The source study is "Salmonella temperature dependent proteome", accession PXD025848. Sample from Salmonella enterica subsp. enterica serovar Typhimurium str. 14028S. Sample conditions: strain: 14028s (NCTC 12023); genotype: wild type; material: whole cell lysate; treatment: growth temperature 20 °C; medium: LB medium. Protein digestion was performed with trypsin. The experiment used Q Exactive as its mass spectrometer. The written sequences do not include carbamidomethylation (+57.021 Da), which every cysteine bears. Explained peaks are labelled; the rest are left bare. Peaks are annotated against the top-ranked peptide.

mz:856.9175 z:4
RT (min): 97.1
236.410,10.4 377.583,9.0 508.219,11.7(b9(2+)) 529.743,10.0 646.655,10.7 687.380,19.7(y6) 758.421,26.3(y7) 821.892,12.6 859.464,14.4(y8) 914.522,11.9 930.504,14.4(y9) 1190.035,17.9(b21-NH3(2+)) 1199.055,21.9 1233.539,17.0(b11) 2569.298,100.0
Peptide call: YGENSHQQAAFYIEENVKEASVATAQQVQGK
Assignment confidence: 60%
Neutral mass: 3423.641 Da